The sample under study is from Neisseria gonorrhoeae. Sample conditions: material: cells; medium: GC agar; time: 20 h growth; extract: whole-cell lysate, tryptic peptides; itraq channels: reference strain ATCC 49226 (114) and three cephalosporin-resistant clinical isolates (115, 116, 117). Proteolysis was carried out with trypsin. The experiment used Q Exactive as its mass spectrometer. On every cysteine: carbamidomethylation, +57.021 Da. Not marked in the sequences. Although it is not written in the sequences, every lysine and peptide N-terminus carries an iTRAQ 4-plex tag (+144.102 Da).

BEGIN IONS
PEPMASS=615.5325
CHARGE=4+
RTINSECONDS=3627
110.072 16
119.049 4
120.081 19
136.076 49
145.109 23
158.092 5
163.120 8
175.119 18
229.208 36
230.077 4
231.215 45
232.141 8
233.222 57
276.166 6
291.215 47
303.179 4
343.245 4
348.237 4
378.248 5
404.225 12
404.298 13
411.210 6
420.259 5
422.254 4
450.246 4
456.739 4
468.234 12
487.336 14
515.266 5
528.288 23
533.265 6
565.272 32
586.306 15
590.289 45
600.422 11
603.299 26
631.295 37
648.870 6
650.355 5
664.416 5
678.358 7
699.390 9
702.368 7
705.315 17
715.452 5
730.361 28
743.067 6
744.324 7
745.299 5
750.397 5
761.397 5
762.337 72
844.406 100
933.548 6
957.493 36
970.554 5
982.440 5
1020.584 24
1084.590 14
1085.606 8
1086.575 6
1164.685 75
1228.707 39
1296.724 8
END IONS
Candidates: {"EHGYVNLFGSNDGYGN(deam)GEQTR": "confident"}
Formula: C102[13C]3H151N30[15N]O38
Intensity explained: 48%
Cleavages seen: 13 of 20
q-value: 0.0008
Precursor neutral mass: 2458.101 Da
Residues whose order the peaks leave open: E1-H2, F8-Y14
Interpreted peaks: Imm-H (110.072), Imm-F (120.081), Imm-Y (136.076), intact tag (145.109), y1-NH3 (158.092), y1 (175.119), int(ND) (230.077), y2 (276.166), y3 (404.225), b2 (411.210), b3 (468.234), y4 (533.265), y5 (590.289), a4 (603.299), b4 (631.295), a5 (702.368), y6 (705.315), b5 (730.361), y7-H2O (744.324), y7 (762.337), b6 (844.406), b7 (957.493)